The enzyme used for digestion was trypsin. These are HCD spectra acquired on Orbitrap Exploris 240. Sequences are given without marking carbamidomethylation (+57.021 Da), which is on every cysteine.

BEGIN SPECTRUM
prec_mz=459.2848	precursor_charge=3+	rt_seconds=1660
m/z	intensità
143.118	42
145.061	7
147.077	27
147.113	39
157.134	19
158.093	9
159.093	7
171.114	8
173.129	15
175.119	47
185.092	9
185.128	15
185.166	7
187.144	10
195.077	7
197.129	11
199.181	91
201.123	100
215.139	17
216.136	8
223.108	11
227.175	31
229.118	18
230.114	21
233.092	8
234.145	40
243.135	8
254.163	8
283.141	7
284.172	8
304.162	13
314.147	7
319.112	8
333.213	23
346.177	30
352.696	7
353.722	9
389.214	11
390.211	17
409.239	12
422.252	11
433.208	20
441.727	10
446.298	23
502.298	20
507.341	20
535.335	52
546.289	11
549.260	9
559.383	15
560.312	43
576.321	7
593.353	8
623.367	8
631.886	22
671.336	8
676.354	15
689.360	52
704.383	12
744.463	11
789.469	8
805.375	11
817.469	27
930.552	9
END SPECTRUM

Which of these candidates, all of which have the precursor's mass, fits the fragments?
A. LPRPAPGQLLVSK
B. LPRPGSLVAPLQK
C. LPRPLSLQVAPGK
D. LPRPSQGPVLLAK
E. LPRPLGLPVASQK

Option A: LPRPAPGQLLVSK.

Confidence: very strong, 99%
Ion assignments:
m/z 147.113: y(1)
m/z 234.145: y(2)
m/z 333.213: y(3)
m/z 446.298: y(4)
m/z 559.383: y(5)
m/z 744.463: y(7)
m/z 631.886: y(12)(2+)
m/z 535.335: b(5)
m/z 817.469: b(8)
m/z 409.239: b(8)(2+)
m/z 930.552: b(9)
m/z 216.136: y(2)-H2O
m/z 215.139: y(4)-NH3(2+)
m/z 623.367: y(12)-NH3(2+)
m/z 175.119: b(3)-H2O(2+)
m/z 507.341: a(5)
m/z 789.469: a(8)
m/z 283.141: int PGQ
m/z 422.252: int PRPA